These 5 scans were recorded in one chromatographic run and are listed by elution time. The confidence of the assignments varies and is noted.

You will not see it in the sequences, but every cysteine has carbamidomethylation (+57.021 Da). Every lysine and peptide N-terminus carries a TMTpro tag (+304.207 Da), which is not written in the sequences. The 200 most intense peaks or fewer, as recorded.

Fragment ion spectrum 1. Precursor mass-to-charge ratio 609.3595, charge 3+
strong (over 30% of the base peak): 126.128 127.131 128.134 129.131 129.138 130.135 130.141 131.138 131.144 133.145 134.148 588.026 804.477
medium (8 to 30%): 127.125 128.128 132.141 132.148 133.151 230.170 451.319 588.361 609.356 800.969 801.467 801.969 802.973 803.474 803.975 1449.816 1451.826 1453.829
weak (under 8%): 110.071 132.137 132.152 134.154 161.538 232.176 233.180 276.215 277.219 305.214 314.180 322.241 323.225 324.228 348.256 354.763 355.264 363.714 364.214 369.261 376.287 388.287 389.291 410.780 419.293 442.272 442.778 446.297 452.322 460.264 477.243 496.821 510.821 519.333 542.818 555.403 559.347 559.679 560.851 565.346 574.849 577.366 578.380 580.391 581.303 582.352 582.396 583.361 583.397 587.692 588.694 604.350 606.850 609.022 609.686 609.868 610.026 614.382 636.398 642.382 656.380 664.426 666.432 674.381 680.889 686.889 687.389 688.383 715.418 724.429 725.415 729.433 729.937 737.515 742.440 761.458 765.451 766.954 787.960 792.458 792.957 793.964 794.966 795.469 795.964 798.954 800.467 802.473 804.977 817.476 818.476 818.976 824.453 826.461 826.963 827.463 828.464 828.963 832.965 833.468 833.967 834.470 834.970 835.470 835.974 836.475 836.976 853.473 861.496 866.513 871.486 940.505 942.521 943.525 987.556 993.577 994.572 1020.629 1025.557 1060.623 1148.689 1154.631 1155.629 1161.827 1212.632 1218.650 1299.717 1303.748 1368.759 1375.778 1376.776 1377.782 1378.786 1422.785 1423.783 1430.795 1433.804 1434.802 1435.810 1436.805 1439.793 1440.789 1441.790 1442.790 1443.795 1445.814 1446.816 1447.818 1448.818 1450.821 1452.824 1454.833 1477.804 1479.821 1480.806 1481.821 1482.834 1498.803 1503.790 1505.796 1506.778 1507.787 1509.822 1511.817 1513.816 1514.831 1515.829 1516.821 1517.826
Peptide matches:
* KM(ox)AEQYK: high
Elemental formula: C63[13C]21H139N13[15N]6O22S
Neutral mass: 1825.057 Da
Labelled peaks: 126.128 is tag reporter; 127.125 is tag reporter; 127.131 is tag reporter; 128.128 is tag reporter; 128.134 is tag reporter; 129.131 is tag reporter; 129.138 is tag reporter; 130.135 is tag reporter; 130.141 is tag reporter; 131.138 is tag reporter; 131.144 is tag reporter; 132.137 is tag reporter; 132.141 is tag reporter; 132.148 is tag reporter; 132.152 is tag reporter; 133.145 is tag reporter; 133.151 is tag reporter; 134.148 is tag reporter; 134.154 is tag reporter; 305.214 is cleaved tag; 369.261 is b1^2; 451.319 is y1; 452.322 is y1 isotope; 542.818 is b4^2; 588.026 is precursor-64^3; 588.361 is precursor-64^3 isotope; 588.694 is precursor-64^3 2nd isotope; 606.850 is b5^2; 609.356 is precursor^3; 609.686 is precursor^3 isotope; 610.026 is precursor^3 2nd isotope; 614.382 is y2; 688.383 is b6^2; 724.429 is y3-18; 725.415 is y3-17; 737.515 is b1; 742.440 is y3; 853.473 is y4-18; 871.486 is y4; 942.521 is y5; 943.525 is y5 isotope; 1020.629 is b4-64; 1025.557 is y6-64; 1148.689 is b5-64

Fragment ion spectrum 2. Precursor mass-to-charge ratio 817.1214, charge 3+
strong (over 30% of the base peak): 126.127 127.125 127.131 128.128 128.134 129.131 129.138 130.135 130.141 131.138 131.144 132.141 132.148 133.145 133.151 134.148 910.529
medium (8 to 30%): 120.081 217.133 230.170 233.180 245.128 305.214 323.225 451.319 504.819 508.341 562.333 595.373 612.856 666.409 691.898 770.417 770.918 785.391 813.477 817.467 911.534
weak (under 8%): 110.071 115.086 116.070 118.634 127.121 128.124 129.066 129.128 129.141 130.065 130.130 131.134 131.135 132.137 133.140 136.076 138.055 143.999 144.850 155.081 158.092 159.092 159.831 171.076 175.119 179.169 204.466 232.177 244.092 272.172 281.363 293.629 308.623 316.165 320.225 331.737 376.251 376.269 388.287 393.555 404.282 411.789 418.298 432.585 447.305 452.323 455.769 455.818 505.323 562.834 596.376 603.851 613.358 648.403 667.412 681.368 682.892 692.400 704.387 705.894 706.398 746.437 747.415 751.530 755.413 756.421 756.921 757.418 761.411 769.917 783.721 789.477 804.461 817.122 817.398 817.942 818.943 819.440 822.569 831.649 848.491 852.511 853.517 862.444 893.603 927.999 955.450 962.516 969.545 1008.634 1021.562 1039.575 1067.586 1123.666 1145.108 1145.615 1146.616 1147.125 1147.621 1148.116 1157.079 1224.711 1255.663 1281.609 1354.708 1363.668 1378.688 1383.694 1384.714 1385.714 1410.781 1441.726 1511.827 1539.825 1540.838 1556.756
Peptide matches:
* KAADETWEPFASGK: low
* KAAEDTWEPFASGK: low
Neutral mass: 2448.342 Da
Labelled peaks, assuming the first: 120.081 is immonium F; 126.127 is tag reporter; 127.121 is tag reporter; 127.125 is tag reporter; 127.131 is tag reporter; 128.124 is tag reporter; 128.128 is tag reporter; 128.134 is tag reporter; 129.128 is tag reporter; 129.131 is tag reporter; 129.138 is tag reporter; 129.141 is tag reporter; 130.130 is tag reporter; 130.135 is tag reporter; 130.141 is tag reporter; 131.134 is tag reporter; 131.135 is tag reporter; 131.138 is tag reporter; 131.144 is tag reporter; 132.137 is tag reporter; 132.141 is tag reporter; 132.148 is tag reporter; 133.140 is tag reporter; 133.145 is tag reporter; 133.151 is tag reporter; 134.148 is tag reporter; 159.092 is immonium W; 217.133 is int PF-28; 245.128 is int PF; 305.214 is cleaved tag; 316.165 is int PFA; 451.319 is y1; 452.323 is y1 isotope; 455.769 is y6^2; 508.341 is y2; 562.333 is b5^2; 562.834 is b5^2 isotope; 595.373 is y3; 596.376 is y3 isotope; 603.851 is b6-18^2; 612.856 is b6^2; 613.358 is b6^2 isotope; 648.403 is y4-18; 666.409 is y4; 667.412 is y4 isotope; 705.894 is b7^2; 706.398 is b7^2 isotope; 761.411 is b8-18^2; 770.417 is b8^2; 770.918 is b8^2 isotope; 813.477 is y5; 817.122 is precursor^3; 818.943 is b9^2; 819.440 is b9^2 isotope; 910.529 is y6; 911.534 is y6 isotope; 927.999 is b11^2; 1021.562 is y7-18; 1039.575 is y7; 1123.666 is b5; 1224.711 is b6; 1410.781 is b7; 1511.827 is a8; 1539.825 is b8; 1540.838 is b8 isotope

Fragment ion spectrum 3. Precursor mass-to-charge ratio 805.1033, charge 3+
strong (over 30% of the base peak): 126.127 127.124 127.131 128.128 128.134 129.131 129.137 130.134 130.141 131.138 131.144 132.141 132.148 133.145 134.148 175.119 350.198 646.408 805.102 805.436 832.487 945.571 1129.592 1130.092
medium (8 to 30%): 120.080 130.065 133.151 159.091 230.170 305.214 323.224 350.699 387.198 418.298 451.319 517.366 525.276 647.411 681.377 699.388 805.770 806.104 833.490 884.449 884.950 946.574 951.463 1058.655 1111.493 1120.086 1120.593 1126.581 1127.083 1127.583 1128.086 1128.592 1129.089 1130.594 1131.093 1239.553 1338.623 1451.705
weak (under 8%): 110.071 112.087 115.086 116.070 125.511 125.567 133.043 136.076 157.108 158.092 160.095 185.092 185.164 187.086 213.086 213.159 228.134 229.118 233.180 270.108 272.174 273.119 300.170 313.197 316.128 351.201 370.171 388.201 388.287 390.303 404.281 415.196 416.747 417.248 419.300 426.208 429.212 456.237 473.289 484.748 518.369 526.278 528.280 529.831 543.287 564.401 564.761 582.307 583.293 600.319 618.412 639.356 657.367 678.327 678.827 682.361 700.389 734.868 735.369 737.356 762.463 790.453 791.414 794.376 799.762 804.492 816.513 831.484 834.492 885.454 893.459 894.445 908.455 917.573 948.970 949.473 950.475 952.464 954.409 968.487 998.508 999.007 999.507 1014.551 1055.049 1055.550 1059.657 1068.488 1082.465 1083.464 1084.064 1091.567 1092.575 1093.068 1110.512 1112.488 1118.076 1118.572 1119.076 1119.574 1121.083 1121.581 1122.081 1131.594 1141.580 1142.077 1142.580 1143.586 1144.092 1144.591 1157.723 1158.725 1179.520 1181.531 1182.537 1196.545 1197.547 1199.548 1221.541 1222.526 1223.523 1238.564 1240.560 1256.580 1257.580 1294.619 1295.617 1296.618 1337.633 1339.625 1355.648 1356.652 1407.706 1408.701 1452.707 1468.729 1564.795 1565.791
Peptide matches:
* LVEWIIVQCGPDVGRPDR: very high
Elemental formula: C101[13C]7H174N28[15N]2O30S
Neutral mass: 2412.288 Da
Labelled peaks: 112.087 is immonium R-17; 126.127 is tag reporter; 127.124 is tag reporter; 127.131 is tag reporter; 128.128 is tag reporter; 128.134 is tag reporter; 129.131 is tag reporter; 129.137 is tag reporter; 130.134 is tag reporter; 130.141 is tag reporter; 131.138 is tag reporter; 131.144 is tag reporter; 132.141 is tag reporter; 132.148 is tag reporter; 133.043 is immonium C(cam); 133.145 is tag reporter; 133.151 is tag reporter; 134.148 is tag reporter; 157.108 is y1-18; 158.092 is y1-17; 159.091 is immonium W; 160.095 is immonium W isotope; 175.119 is y1; 185.092 is int PD-28; 185.164 is int IV-28; 213.086 is int PD; 213.159 is int IV; 228.134 is int VQ; 229.118 is int VE; 270.108 is int GPD; 272.174 is int WI-28; 273.119 is y2-17; 300.170 is int WI; 305.214 is cleaved tag; 313.197 is int VGR; 316.128 is int EW; 350.198 is y6^2; 350.699 is y6^2 isotope; 351.201 is y6^2 2nd isotope; 370.171 is y3-17; 387.198 is y3; 388.201 is y3 isotope; 390.303 is a1; 415.196 is int VEW; 418.298 is b1; 419.300 is b1 isotope; 426.208 is int GRPD; 429.212 is int EWI; 456.237 is y8^2; 484.748 is y9^2; 517.366 is b2; 518.369 is b2 isotope; 525.276 is int PDVGR; 526.278 is int PDVGR isotope; 528.280 is int VEWI; 564.761 is y10^2; 582.307 is y5-18; 583.293 is y5-17; 600.319 is y5; 618.412 is a3; 646.408 is b3; 647.411 is b3 isotope; 678.327 is y12^2; 678.827 is y12^2 isotope; 681.377 is y6-18; 682.361 is y6-17; 699.388 is y6; 700.389 is y6 isotope; 734.868 is y13^2; 735.369 is y13^2 isotope; 791.414 is y14^2; 804.492 is a4; 805.102 is precursor^3; 805.436 is precursor^3 isotope; 805.770 is precursor^3 2nd isotope; 806.104 is precursor^3 3rd isotope; 832.487 is b4; 833.490 is b4 isotope; 834.492 is b4 2nd isotope; 884.449 is y15^2; 884.950 is y15^2 isotope; 885.454 is y15^2 2nd isotope; 893.459 is y8-18; 894.445 is y8-17; 917.573 is a5; 945.571 is b5; 946.574 is b5 isotope; 948.970 is y16^2; 949.473 is y16^2 isotope; 950.475 is y9-18; 951.463 is y9-17; 952.464 is y9-17 isotope; 968.487 is y9; 998.508 is y17^2; 999.007 is y17^2 isotope; 999.507 is y17^2 2nd isotope; 1058.655 is b6; 1059.657 is b6 isotope; 1110.512 is y10-18; 1111.493 is y10-17; 1112.488 is y10-17 isotope; 1120.086 is b17^2; 1120.593 is b17^2 isotope; 1157.723 is b7; 1158.725 is b7 isotope; 1238.564 is y11-18; 1239.553 is y11-17; 1240.560 is y11-17 isotope; 1256.580 is y11; 1257.580 is y11 isotope; 1337.633 is y12-18; 1338.623 is y12-17; 1339.625 is y12-17 isotope; 1355.648 is y12; 1356.652 is y12 isotope; 1451.705 is y13-17; 1452.707 is y13-17 isotope; 1468.729 is y13; 1564.795 is y14-17; 1565.791 is y14-17 isotope

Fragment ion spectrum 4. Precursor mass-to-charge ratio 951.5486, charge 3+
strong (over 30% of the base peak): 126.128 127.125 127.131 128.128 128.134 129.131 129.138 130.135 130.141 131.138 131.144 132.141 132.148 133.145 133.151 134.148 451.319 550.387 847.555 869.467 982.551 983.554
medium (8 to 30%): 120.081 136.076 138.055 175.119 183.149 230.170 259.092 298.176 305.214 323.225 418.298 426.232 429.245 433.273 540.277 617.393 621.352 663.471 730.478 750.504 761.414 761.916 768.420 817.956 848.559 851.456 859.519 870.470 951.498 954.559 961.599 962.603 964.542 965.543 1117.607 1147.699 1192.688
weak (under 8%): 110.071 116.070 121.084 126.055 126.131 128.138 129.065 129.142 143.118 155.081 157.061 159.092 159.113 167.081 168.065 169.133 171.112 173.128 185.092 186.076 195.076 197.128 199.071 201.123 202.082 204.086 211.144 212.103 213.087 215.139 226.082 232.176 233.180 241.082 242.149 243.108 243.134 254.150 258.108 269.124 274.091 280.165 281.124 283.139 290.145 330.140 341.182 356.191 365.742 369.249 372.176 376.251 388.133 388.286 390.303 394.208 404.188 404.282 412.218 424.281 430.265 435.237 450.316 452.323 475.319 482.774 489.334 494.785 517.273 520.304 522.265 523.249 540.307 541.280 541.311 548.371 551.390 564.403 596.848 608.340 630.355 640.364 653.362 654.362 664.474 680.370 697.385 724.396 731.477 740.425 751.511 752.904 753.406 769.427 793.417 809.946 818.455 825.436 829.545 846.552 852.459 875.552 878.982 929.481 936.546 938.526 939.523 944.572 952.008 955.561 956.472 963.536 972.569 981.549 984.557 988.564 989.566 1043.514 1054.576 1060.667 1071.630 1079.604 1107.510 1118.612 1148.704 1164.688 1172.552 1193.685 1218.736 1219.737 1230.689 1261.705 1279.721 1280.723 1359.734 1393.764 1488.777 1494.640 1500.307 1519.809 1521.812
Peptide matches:
* QSTFTLPLSNQLASVNPSLVK: very high
Elemental formula: C116[13C]14H216N28[15N]4O38
Neutral mass: 2851.624 Da
Labelled peaks: 120.081 is immonium F; 121.084 is immonium F isotope; 126.128 is tag reporter; 126.131 is tag reporter; 127.125 is tag reporter; 127.131 is tag reporter; 128.128 is tag reporter; 128.134 is tag reporter; 128.138 is tag reporter; 129.131 is tag reporter; 129.138 is tag reporter; 129.142 is tag reporter; 130.135 is tag reporter; 130.141 is tag reporter; 131.138 is tag reporter; 131.144 is tag reporter; 132.141 is tag reporter; 132.148 is tag reporter; 133.145 is tag reporter; 133.151 is tag reporter; 134.148 is tag reporter; 167.081 is int PS-18; 173.128 is int LS-28; 183.149 is int LP-28; 185.092 is int PS; 197.128 is int TL-18; 201.123 is int LS; 202.082 is int SN; 211.144 is int LP; 212.103 is int NP; 215.139 is int TL; 242.149 is int QL; 243.108 is int NQ; 280.165 is int PLS-18; 298.176 is int PLS; 305.214 is cleaved tag; 330.140 is int SNQ; 356.191 is int NQL; 412.218 is int PLSN; 424.281 is y5^2; 433.273 is b1; 451.319 is y1; 452.323 is y1 isotope; 520.304 is b2; 540.277 is int PLSNQ; 541.280 is int PLSNQ isotope; 550.387 is y2; 551.390 is y2 isotope; 621.352 is b3; 653.362 is int PLSNQL; 654.362 is int PLSNQL isotope; 663.471 is y3; 664.474 is y3 isotope; 740.425 is a4; 750.504 is y4; 751.511 is y4 isotope; 768.420 is b4; 769.427 is b4 isotope; 829.545 is y5-18; 847.555 is y5; 848.559 is y5 isotope; 851.456 is b5-18; 852.459 is b5-18 isotope; 869.467 is b5; 870.470 is b5 isotope; 944.572 is y6-17; 954.559 is a6; 955.561 is a6 isotope; 961.599 is y6; 962.603 is y6 isotope; 964.542 is b6-18; 965.543 is b6-18 isotope; 982.551 is b6; 983.554 is b6 isotope; 984.557 is b6 2nd isotope; 1060.667 is y7; 1079.604 is b7; 1147.699 is y8; 1148.704 is y8 isotope; 1164.688 is a8; 1192.688 is b8; 1193.685 is b8 isotope; 1218.736 is y9; 1219.737 is y9 isotope; 1261.705 is b9-18; 1279.721 is b9; 1280.723 is b9 isotope; 1393.764 is b10; 1521.812 is b11

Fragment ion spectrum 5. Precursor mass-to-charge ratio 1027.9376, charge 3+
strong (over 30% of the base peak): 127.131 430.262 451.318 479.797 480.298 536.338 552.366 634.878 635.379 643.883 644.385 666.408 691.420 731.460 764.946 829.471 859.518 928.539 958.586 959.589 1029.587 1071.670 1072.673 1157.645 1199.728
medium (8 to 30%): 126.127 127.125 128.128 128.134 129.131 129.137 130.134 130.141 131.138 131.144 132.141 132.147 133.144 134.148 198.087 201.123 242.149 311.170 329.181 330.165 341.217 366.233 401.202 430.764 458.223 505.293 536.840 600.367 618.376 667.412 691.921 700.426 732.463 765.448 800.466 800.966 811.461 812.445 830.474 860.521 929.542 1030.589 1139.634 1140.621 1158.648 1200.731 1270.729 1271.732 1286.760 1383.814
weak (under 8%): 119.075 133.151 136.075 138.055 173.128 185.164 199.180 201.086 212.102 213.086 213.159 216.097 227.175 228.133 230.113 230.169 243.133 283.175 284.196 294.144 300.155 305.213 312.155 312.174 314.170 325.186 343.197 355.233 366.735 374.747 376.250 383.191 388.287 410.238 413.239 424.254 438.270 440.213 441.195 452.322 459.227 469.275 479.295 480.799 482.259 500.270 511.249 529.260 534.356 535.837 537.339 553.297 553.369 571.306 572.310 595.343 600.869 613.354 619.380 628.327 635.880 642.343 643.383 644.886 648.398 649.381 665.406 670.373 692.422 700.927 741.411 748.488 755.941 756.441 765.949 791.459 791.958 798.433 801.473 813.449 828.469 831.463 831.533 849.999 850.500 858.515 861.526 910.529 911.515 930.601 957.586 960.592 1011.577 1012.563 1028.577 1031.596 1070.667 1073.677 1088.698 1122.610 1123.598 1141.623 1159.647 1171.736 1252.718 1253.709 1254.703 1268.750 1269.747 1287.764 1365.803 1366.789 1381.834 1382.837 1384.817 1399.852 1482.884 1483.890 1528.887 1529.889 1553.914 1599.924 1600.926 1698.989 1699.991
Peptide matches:
* AELLQVLQSLEAVLIQTVYNTK: very high
Elemental formula: C128[13C]14H239N29[15N]4O41
Neutral mass: 3080.791 Da
Labelled peaks: 126.127 is tag reporter; 127.125 is tag reporter; 127.131 is tag reporter; 128.128 is tag reporter; 128.134 is tag reporter; 129.131 is tag reporter; 129.137 is tag reporter; 130.134 is tag reporter; 130.141 is tag reporter; 131.138 is tag reporter; 131.144 is tag reporter; 132.141 is tag reporter; 132.147 is tag reporter; 133.144 is tag reporter; 133.151 is tag reporter; 134.148 is tag reporter; 136.075 is immonium Y; 173.128 is int SL-28; 185.164 is int VL-28; 198.087 is int QS-18; 199.180 is int LL-28; 201.086 is int EA; 201.123 is int SL; 212.102 is int QT-18; 213.159 is int VL; 216.097 is int QS; 227.175 is int LL; 228.133 is int QV; 230.113 is int QT; 242.149 is int LQ; 243.133 is int EL; 284.196 is int AVL; 300.155 is int EAV; 305.213 is cleaved tag; 311.170 is int LQS-18; 312.155 is int SLE-18; 312.174 is int LQS-18 isotope; 314.170 is int LEA; 325.186 is int IQT-18; 329.181 is int LQS; 330.165 is int SLE; 341.217 is int LQV; 343.197 is int IQT; 355.233 is int LLQ; 376.250 is b1; 401.202 is int SLEA; 413.239 is int LEAV; 451.318 is y1; 452.322 is y1 isotope; 458.223 is int QSLE; 459.227 is int QSLE isotope; 469.275 is int QVLQ; 505.293 is b2; 534.356 is y2-18; 552.366 is y2; 553.369 is y2 isotope; 600.367 is b3-18; 618.376 is b3; 619.380 is b3 isotope; 648.398 is y3-18; 649.381 is y3-17; 666.408 is y3; 667.412 is y3 isotope; 731.460 is b4; 732.463 is b4 isotope; 811.461 is y4-18; 812.445 is y4-17; 813.449 is y4-17 isotope; 829.471 is y4; 830.474 is y4 isotope; 859.518 is b5; 860.521 is b5 isotope; 861.526 is b5 2nd isotope; 910.529 is y5-18; 911.515 is y5-17; 928.539 is y5; 929.542 is y5 isotope; 958.586 is b6; 959.589 is b6 isotope; 960.592 is b6 2nd isotope; 1011.577 is y6-18; 1012.563 is y6-17; 1029.587 is y6; 1030.589 is y6 isotope; 1031.596 is y6 2nd isotope; 1071.670 is b7; 1072.673 is b7 isotope; 1073.677 is b7 2nd isotope; 1139.634 is y7-18; 1140.621 is y7-17; 1141.623 is y7-17 isotope; 1157.645 is y7; 1158.648 is y7 isotope; 1159.647 is y7 2nd isotope; 1171.736 is a8; 1199.728 is b8; 1200.731 is b8 isotope; 1252.718 is y8-18; 1253.709 is y8-17; 1254.703 is y8-17 isotope; 1268.750 is b9-18; 1269.747 is b9-18 isotope; 1270.729 is y8; 1271.732 is y8 isotope; 1286.760 is b9; 1287.764 is b9 isotope; 1365.803 is y9-18; 1366.789 is y9-17; 1381.834 is b10-18; 1382.837 is b10-18 isotope; 1383.814 is y9; 1384.817 is y9 isotope; 1399.852 is b10; 1482.884 is y10; 1483.890 is y10 isotope; 1528.887 is b11; 1529.889 is b11 isotope; 1553.914 is y11; 1599.924 is b12; 1600.926 is b12 isotope; 1698.989 is b13; 1699.991 is b13 isotope

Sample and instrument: Species sampled: Homo sapiens. Digestion of the proteins employed trypsin. Instrument = Orbitrap Exploris 480; fragmentation = HCD.